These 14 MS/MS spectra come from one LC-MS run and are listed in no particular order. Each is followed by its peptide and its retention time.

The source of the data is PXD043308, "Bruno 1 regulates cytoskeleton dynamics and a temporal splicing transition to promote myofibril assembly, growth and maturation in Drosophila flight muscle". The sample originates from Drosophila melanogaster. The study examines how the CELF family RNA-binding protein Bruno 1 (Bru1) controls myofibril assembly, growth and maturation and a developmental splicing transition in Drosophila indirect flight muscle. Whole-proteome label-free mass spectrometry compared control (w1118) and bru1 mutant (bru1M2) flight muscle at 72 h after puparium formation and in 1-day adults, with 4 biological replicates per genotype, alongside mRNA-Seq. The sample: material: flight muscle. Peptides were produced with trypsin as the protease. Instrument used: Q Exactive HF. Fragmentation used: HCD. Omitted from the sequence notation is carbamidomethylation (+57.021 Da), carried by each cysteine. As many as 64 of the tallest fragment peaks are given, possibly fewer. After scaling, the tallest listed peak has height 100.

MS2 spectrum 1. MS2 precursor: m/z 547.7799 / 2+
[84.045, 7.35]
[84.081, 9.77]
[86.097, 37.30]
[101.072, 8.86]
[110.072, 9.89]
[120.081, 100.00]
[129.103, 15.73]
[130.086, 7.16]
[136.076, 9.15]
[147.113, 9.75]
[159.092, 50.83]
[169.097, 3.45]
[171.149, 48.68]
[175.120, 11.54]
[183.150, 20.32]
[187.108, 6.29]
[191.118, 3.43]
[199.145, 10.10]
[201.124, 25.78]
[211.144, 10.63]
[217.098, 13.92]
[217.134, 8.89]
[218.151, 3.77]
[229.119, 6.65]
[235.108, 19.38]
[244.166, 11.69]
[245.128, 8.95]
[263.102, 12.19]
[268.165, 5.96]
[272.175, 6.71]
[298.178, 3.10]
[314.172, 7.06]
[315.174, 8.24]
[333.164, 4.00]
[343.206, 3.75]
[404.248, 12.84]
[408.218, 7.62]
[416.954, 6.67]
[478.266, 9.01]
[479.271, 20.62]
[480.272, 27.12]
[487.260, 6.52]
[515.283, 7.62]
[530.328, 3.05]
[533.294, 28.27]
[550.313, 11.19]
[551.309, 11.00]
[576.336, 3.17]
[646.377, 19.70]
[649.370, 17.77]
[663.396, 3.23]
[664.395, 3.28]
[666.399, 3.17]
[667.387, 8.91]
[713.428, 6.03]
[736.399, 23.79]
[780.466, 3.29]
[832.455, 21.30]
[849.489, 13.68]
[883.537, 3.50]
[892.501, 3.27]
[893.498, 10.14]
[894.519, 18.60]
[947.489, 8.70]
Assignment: FDWIEGTVK (high, 99%)
Assigned peaks: imm F (120.081), imm W (159.092), imm L/I (86.097), y5 (533.294), internal-TV (201.124), y7 (832.455), y6 (646.377), a2 (235.108), y1-H2O (129.103), y4 (404.248), b2 (263.102), imm K-NH3 (84.081), y1 (147.113), y8 (947.489), y6-NH3++ (315.174), y7-NH3++ (408.218), y5-H2O (515.283), imm E-H2O (84.045), y1-NH3 (130.086)
Retention time: 57.7 min

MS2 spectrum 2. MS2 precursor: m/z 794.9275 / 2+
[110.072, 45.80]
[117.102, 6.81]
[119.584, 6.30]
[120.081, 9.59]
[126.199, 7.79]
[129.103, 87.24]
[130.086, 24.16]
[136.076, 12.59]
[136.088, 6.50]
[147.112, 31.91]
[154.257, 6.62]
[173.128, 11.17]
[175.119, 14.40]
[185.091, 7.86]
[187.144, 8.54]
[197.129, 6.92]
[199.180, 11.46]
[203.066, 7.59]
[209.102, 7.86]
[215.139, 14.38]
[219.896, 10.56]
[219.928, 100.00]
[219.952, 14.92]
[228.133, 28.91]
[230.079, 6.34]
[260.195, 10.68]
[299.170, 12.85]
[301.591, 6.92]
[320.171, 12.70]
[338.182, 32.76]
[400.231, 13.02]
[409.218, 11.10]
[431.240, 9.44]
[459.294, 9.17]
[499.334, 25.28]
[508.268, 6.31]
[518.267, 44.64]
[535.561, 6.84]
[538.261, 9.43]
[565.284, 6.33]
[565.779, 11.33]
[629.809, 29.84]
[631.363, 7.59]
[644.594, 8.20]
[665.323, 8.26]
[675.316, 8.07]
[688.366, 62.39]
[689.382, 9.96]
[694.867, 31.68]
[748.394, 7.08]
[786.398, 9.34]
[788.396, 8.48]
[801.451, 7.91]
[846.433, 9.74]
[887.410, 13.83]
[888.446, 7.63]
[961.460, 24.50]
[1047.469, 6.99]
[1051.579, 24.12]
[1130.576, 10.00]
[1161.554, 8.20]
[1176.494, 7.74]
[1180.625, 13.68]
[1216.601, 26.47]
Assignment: SLHAEHLNIDQALK (high, 99%)
Assigned peaks: y1-H2O (129.103), imm H (110.072), b3 (338.182), y1 (147.112), y12++ (694.867), b11++ (629.809), y1-NH3 (130.086), y9 (1051.579), y10 (1180.625), b3-H2O (320.171), b10++ (565.779), a2 (173.128), b4 (409.218), y2 (260.195), b5 (538.261), precursor-NH3++ (786.398), y4 (459.294), b7 (788.396), b12++ (665.323), b6 (675.316), y7 (801.451), b9++ (508.268)
Retention time: 46.6 min

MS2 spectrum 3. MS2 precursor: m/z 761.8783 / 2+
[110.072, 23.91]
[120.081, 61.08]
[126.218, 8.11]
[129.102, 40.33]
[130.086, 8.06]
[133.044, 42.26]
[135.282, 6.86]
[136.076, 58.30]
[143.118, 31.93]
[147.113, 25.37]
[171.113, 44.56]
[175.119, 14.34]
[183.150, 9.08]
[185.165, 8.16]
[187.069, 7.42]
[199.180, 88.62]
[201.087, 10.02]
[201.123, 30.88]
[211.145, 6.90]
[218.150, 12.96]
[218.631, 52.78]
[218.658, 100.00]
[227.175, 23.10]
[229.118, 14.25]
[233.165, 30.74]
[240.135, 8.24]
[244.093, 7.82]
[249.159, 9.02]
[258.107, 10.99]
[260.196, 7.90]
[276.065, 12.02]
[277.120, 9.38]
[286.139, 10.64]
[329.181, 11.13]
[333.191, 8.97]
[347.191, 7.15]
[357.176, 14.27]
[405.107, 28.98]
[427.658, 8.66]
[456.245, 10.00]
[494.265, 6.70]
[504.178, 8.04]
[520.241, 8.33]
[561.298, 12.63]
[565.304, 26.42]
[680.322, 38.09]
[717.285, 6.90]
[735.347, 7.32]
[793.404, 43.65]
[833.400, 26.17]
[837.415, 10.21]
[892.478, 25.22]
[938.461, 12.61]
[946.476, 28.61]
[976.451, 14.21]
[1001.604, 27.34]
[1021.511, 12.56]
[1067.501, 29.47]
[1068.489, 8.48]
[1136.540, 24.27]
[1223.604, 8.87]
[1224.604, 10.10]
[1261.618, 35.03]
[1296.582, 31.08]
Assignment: LICDEVIDAFEAK (high, 99%)
Assigned peaks: a2 (199.180), imm F (120.081), y7 (793.404), imm C(cam) (133.044), y1-H2O (129.102), y6 (680.322), y11 (1296.582), y2-NH3 (201.123), internal-CDE (405.107), y5 (565.304), y1 (147.113), y8 (892.478), y10 (1136.540), b2 (227.175), y2 (218.150), y9 (1021.511), y3-H2O (329.181), y1-NH3 (130.086), internal-CDEV (504.178), y3 (347.191), y4 (494.265)
Retention time: 68.5 min

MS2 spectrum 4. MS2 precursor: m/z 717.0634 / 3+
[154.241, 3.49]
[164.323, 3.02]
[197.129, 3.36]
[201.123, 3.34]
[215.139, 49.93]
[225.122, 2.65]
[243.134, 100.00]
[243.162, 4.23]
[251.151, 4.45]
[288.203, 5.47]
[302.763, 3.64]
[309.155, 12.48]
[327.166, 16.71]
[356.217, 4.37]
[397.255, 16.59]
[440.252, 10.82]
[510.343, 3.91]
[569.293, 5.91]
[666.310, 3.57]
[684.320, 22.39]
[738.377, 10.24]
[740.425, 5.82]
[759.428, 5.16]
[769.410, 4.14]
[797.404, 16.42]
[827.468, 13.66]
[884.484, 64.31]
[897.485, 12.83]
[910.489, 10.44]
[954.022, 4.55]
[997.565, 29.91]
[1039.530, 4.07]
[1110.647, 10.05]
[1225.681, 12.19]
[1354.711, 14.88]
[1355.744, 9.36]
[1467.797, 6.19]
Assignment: IEIPTQLEDILGSTELHLK (high, 99%)
Assigned peaks: b2 (243.134), y8 (884.484), a2 (215.139), y9 (997.565), internal-PTQLED (684.320), internal-PTQ (327.166), y3 (397.255), y12 (1354.711), y7 (827.468), y16++ (897.485), internal-PTQ-H2O (309.155), y11 (1225.681), internal-IPTQ (440.252), y10 (1110.647), y13 (1467.797), internal-PTQLE (569.293), y6 (740.425), y17++ (954.022), internal-LH (251.151), b3 (356.217), b9 (1039.530), y4 (510.343), b2-H2O (225.122)
Retention time: 79.4 min

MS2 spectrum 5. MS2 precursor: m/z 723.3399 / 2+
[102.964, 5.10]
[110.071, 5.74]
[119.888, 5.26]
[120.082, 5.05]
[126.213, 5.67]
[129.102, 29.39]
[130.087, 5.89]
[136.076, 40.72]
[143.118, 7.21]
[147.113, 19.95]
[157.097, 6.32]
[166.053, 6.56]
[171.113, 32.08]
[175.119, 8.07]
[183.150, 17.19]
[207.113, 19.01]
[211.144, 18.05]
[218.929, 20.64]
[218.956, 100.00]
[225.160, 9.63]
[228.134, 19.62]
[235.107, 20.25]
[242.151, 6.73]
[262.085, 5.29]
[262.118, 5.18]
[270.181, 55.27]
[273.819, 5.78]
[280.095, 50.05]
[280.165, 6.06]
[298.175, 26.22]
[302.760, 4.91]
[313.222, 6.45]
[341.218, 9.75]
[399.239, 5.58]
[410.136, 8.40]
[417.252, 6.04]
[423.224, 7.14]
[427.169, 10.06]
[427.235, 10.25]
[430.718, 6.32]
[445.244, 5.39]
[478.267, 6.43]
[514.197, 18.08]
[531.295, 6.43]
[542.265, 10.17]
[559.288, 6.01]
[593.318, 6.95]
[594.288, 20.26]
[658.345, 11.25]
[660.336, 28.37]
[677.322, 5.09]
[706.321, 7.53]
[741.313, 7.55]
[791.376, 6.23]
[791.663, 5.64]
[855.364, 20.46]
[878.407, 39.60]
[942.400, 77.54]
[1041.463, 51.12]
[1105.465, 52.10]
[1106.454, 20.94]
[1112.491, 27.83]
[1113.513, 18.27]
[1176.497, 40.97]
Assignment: LGVAYSNM[+15.9949]GNFEK (high, 99%)
Assigned peaks: y8 (942.400), b3 (270.181), y9 (1105.465), y9-CH4SO (1041.463), y10 (1176.497), imm Y (136.076), b2 (171.113), y1-H2O (129.102), y7 (855.364), y5 (594.288), y1 (147.113), internal-GVA (228.134), b4 (341.218), a2 (143.118), y3 (423.224), a4 (313.222), y1-NH3 (130.087), y6-CH4SO (677.322), imm F (120.082)
Retention time: 46.1 min

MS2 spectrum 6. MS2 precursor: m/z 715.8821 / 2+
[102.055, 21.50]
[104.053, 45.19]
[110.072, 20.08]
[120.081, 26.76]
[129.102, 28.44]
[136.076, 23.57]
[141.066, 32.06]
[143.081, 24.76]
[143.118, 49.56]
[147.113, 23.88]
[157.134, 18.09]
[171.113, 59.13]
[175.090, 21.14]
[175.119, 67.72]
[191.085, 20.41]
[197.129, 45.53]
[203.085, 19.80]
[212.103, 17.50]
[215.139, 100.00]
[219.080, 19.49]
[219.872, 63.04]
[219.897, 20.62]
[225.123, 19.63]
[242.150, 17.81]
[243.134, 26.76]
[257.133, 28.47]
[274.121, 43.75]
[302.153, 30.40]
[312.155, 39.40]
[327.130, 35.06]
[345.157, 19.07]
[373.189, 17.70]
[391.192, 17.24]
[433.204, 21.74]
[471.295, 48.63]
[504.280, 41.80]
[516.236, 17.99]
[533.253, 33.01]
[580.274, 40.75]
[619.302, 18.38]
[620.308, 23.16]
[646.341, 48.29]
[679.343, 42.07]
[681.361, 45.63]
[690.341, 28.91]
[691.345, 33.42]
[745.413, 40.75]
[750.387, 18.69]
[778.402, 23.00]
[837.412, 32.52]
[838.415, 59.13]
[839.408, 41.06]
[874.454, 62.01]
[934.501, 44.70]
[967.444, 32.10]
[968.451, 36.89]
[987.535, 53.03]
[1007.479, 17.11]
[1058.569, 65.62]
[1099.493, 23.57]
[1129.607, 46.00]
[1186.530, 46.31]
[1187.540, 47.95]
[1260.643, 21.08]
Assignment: VAMAALEVLQEEK (high, 99%)
Assigned peaks: y9 (1058.569), y7 (874.454), b2 (171.113), y8 (987.535), a2 (143.118), y5 (646.341), y10 (1129.607), imm M (104.053), internal-AMA (274.121), y6 (745.413), y4 (533.253), b3 (302.153), y1-H2O (129.102), y1 (147.113), imm E (102.055), y11 (1260.643), internal-AMAA (345.157), y4-NH3 (516.236), b4 (373.189)
Retention time: 62.0 min

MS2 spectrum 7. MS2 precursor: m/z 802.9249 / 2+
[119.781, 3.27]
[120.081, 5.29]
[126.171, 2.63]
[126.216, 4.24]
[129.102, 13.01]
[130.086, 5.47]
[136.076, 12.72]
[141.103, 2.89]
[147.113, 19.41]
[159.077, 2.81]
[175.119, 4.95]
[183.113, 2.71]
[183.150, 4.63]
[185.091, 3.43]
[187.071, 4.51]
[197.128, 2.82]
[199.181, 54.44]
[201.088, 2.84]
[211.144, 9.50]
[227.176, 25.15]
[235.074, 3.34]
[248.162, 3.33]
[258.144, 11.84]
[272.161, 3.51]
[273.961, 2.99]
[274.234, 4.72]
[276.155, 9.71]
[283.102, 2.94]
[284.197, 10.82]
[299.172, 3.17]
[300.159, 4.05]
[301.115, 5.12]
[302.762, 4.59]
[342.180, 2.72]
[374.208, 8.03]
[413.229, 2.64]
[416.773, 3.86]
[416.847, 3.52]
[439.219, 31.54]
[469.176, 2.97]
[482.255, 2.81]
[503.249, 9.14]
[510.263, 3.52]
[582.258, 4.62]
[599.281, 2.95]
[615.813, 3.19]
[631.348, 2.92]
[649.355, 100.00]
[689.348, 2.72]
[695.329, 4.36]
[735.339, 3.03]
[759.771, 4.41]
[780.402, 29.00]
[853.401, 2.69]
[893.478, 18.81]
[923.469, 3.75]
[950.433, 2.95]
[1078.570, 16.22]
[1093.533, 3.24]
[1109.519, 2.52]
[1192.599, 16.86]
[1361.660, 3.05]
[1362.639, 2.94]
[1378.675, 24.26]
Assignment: ILGENGQLMPIYEK (high, 99%)
Assigned peaks: y5 (649.355), a2 (199.181), y3 (439.219), y6 (780.402), b2 (227.176), y12 (1378.675), y1 (147.113), y7 (893.478), y10 (1192.599), y9 (1078.570), y1-H2O (129.102), imm Y (136.076), y2-H2O (258.144), b3 (284.197), y2 (276.155), internal-PI (211.144), internal-PIYE (503.249), internal-PIY (374.208), y1-NH3 (130.086), internal-GEN (301.115), internal-PI-CO (183.150), internal-GE (187.071), b7-NH3 (695.329), b5-NH3 (510.263), internal-GQL (299.172), y12-NH3 (1361.660), internal-GEN-H2O (283.102), y5-H2O (631.348), internal-GE-CO (159.077)
Retention time: 59.5 min

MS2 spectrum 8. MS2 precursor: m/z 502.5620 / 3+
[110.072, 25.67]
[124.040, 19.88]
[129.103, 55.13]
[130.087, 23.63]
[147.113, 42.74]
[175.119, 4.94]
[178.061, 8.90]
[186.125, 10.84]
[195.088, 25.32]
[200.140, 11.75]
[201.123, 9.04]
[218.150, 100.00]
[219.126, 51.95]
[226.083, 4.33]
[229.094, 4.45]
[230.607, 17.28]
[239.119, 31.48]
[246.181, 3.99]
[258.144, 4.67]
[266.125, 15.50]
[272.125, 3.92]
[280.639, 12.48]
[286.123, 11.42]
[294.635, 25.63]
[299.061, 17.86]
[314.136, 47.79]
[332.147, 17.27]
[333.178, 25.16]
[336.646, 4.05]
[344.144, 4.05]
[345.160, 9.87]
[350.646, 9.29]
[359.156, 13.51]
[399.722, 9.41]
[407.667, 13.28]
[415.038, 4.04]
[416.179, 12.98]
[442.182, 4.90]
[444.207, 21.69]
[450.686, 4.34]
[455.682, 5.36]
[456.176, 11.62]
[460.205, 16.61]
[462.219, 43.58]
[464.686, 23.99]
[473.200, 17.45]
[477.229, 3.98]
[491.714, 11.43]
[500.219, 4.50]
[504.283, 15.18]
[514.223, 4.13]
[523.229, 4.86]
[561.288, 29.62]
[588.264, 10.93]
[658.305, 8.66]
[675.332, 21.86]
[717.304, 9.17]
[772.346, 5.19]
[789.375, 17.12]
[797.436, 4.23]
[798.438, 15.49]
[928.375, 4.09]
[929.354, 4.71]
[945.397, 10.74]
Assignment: GHHQQENNVEDAK (high, 99%)
Assigned peaks: y2 (218.150), y1-H2O (129.103), b3-H2O (314.136), y4 (462.219), y1 (147.113), y5 (561.288), imm H (110.072), b5++ (294.635), b2 (195.088), y3 (333.178), b8-NH3++ (464.686), y1-NH3 (130.087), y6 (675.332), y4-H2O (444.207), b8++ (473.200), b4++ (230.607), b3 (332.147), y7 (789.375), b4 (460.205), internal-HQ (266.125), b6++ (359.156), b7-NH3++ (407.667), b7++ (416.179), y2-H2O (200.140), b5-NH3++ (286.123), b5 (588.264), b8 (945.397), b6-NH3++ (350.646), b6 (717.304), y2-NH3 (201.123), y6-NH3 (658.305), y7-NH3 (772.346), internal-HQQE (523.229), internal-NN (229.094), b9-NH3++ (514.223), b8-NH3 (928.375), internal-VED (344.144)
Retention time: 16.1 min

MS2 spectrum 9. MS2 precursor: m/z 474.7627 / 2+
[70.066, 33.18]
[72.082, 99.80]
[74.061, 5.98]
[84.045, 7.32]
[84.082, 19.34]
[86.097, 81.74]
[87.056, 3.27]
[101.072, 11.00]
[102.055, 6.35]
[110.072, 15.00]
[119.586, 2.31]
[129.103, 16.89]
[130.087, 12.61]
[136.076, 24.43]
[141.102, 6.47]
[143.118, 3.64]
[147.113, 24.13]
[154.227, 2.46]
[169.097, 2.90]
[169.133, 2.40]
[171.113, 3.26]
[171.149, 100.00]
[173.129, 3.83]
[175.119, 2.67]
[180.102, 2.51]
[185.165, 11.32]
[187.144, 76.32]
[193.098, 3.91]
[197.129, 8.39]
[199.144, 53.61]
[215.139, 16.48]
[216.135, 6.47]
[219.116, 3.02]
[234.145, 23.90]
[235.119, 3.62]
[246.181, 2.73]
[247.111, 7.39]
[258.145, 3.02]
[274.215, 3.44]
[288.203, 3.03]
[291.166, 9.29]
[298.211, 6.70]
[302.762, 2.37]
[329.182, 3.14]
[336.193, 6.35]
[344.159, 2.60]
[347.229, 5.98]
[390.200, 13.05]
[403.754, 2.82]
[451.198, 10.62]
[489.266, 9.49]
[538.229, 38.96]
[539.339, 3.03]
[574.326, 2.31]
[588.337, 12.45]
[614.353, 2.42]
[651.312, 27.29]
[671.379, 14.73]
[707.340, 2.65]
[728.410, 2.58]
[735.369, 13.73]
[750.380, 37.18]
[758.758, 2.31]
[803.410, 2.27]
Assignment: VVVISCGSK (high, 99%)
Assigned peaks: a2 (171.149), imm V (72.082), imm L/I (86.097), b2 (199.144), y5 (538.229), y7 (750.380), y6 (651.312), y1 (147.113), y2 (234.145), imm K-NH3 (84.082), y1-H2O (129.103), y1-NH3 (130.087), y4 (451.198), y3 (291.166), b3 (298.211), y2-H2O (216.135)
Retention time: 34.7 min

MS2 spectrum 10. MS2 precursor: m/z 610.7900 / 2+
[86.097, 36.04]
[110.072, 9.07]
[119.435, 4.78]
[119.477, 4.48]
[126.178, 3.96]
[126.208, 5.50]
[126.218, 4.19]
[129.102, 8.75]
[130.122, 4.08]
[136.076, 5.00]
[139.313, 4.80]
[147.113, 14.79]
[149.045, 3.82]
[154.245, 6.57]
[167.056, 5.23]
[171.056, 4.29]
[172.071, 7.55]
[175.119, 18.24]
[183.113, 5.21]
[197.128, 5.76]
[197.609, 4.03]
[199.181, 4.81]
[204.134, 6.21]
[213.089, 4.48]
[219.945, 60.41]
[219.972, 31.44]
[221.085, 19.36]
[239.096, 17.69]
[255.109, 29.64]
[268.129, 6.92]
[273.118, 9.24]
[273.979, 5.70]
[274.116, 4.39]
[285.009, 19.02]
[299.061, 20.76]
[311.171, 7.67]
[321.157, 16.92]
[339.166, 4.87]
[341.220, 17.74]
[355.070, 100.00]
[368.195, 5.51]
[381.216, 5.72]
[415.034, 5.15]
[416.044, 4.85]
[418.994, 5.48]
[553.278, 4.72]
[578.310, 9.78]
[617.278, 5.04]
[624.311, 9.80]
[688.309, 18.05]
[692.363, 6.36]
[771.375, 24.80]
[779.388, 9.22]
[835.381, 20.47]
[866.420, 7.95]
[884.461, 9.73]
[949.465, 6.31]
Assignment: NGTLFAM[+15.9949]EHGK (high, 99%)
Assigned peaks: imm L/I (86.097), b3-H2O (255.109), y7-CH4SO (771.375), y7 (835.381), y6 (688.309), y1 (147.113), y6-CH4SO (624.311), y8-CH4SO (884.461), b3 (273.118), imm H (110.072), y1-H2O (129.102), b2 (172.071), y2 (204.134), b4-H2O (368.195), y5 (617.278)
Retention time: 33.6 min

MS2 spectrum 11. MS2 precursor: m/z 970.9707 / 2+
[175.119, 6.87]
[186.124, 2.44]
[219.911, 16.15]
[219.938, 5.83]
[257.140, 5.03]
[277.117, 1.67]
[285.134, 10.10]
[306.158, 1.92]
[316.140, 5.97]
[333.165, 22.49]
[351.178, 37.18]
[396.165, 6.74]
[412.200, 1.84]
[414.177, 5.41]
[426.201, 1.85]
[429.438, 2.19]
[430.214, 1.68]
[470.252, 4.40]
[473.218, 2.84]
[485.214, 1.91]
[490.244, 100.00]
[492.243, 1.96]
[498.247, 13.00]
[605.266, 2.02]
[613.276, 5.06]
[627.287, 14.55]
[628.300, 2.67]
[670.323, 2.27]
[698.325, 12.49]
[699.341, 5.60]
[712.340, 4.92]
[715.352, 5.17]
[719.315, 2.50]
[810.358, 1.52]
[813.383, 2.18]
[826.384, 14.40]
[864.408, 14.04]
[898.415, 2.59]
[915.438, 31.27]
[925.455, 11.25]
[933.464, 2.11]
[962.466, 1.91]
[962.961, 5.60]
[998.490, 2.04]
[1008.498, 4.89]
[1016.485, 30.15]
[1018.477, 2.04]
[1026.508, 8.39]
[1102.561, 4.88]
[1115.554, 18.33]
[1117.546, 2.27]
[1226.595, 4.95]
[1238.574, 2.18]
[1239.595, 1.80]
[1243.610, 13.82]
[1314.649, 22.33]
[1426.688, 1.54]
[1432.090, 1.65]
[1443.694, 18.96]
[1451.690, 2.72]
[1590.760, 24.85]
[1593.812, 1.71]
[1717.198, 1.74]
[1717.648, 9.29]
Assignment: NVHFEAQVTPVNDPSMR (high, 99%)
Assigned peaks: y4 (490.244), b3 (351.178), y8 (915.438), y9 (1016.485), y14 (1590.760), b3-H2O (333.165), y12 (1314.649), y13 (1443.694), y10 (1115.554), b5 (627.287), b7 (826.384), y15++ (864.408), y11 (1243.610), b4 (498.247), b6 (698.325), b8 (925.455), internal-HF (285.134), b9 (1026.508), y1 (175.119), internal-HFE-H2O (396.165), internal-HFE (414.177), internal-HF-CO (257.140), y11-NH3 (1226.595), b9-H2O (1008.498), a4 (470.252), y4-NH3 (473.218), b13 (1451.690), y8-NH3 (898.415), y6 (719.315), a2 (186.124), y5 (605.266), y2 (306.158), internal-HFEA (485.214), internal-PVND (426.201), internal-FE (277.117)
Retention time: 49.5 min

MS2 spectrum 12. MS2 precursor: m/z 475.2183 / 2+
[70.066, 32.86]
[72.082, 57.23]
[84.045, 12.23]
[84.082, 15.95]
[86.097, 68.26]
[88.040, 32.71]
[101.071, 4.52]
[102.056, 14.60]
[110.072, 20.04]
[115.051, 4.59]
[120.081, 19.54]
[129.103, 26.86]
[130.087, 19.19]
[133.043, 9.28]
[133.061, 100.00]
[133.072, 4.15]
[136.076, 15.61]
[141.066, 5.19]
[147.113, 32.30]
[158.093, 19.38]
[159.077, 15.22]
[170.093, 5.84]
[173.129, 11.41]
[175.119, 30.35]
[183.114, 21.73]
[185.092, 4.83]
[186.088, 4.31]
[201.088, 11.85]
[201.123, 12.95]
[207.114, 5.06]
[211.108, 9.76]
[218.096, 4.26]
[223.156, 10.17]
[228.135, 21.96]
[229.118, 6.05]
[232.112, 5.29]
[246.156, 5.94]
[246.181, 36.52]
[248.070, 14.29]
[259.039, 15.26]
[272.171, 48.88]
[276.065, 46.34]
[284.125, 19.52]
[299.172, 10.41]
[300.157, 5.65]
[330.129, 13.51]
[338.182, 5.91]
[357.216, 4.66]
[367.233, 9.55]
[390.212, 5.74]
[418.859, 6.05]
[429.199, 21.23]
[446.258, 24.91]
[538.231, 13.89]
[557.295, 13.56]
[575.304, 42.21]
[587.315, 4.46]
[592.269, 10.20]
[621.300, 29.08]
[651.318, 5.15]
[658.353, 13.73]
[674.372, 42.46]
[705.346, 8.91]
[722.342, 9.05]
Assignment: DCVEAEVK (high, 99%)
Assigned peaks: imm V (72.082), b2 (276.065), y6 (674.372), y5 (575.304), y2 (246.181), a1 (88.040), y1 (147.113), y1-H2O (129.103), y4 (446.258), internal-VEAE (429.199), y1-NH3 (130.087), imm K-NH3 (84.082), imm E (102.056), a2 (248.070), y5-H2O (557.295), internal-EAE (330.129), imm E-H2O (84.045), imm C(cam) (133.043), internal-VEA (300.157), y3-H2O (357.216)
Retention time: 32.2 min

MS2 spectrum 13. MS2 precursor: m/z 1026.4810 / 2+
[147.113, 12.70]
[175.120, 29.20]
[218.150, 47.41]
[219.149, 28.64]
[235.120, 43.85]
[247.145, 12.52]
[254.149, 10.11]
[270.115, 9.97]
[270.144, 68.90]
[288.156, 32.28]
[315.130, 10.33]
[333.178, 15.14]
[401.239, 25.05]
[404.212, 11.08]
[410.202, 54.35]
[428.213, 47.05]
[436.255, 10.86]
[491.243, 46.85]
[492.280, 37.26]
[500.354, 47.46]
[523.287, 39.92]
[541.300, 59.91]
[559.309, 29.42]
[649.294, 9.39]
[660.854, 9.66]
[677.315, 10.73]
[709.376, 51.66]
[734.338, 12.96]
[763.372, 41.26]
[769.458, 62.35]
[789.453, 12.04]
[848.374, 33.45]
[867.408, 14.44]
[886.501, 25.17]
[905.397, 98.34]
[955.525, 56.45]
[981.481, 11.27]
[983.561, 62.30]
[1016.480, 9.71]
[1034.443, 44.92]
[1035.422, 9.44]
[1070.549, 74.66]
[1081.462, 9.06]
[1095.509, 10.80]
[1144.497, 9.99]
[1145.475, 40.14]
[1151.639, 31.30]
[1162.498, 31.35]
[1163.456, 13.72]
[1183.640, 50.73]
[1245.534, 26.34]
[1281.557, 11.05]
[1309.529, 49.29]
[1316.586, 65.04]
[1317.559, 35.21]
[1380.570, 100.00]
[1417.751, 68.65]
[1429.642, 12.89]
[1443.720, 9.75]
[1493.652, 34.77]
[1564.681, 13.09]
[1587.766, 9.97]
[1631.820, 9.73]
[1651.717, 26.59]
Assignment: SSILSAIAM[+15.9949]QEGGGGGESADAK (high, 99%)
Assigned peaks: y15 (1380.570), y11 (905.397), b3-H2O (270.144), b6-H2O (541.300), y14 (1309.529), y2 (218.150), y5 (491.243), y12 (1034.443), y13-NH3 (1145.475), y16 (1493.652), y10 (848.374), b3 (288.156), y13 (1162.498), b6 (559.309), y18 (1651.717), y14-CH4SO (1245.534), b4 (401.239), y3 (333.178), y17 (1564.681), y8 (734.338), y1 (147.113), y4 (404.212), y7 (677.315), internal-QEG (315.130), y13-H2O (1144.497)
Retention time: 58.0 min

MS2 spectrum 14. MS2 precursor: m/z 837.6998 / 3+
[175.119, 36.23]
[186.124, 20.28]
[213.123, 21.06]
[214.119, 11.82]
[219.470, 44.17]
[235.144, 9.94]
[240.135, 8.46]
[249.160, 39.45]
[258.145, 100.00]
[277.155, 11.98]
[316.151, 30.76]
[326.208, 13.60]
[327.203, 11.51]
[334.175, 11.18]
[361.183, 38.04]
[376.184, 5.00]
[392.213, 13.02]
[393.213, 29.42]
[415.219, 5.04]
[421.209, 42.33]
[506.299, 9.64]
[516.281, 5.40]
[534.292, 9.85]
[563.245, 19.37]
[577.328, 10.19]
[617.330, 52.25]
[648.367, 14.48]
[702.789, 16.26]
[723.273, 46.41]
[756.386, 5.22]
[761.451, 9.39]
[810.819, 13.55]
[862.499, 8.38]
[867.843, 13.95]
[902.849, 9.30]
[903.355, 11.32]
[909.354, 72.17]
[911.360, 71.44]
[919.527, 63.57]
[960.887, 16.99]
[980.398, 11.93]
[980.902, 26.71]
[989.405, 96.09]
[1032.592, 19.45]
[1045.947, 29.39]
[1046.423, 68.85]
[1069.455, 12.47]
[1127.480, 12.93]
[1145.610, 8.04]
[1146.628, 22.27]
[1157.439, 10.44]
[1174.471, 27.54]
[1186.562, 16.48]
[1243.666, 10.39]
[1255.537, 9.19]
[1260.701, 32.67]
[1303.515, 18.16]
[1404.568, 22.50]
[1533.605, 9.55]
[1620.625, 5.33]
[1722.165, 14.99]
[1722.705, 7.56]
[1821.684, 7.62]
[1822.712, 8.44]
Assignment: TGVYIGVSNSETEQHWCSDADR (high, 99%)
Assigned peaks: b3 (258.145), y17++ (989.405), y7 (909.354), y15++ (911.360), y6 (723.273), b4 (421.209), internal-YI-CO (249.160), y3 (361.183), y1 (175.119), a4 (393.213), y18++ (1045.947), y9 (1174.471), y17-H2O++ 13C (980.902), y11 (1404.568), y5 (563.245), y10 (1303.515), y16++ (960.887), y11++ (702.789), y14++ (867.843), y13++ (810.819), y19++ (1127.480), internal-YI (277.155), y17-H2O++ (980.398), y15-NH3++ 13C (903.355), internal-YIG (334.175), y9-NH3 (1157.439), b5 (534.292), a5 (506.299), y12 (1533.605), y15-NH3++ (902.849), b3-H2O (240.135), b5-H2O (516.281), y13 (1620.625)
Retention time: 51.9 min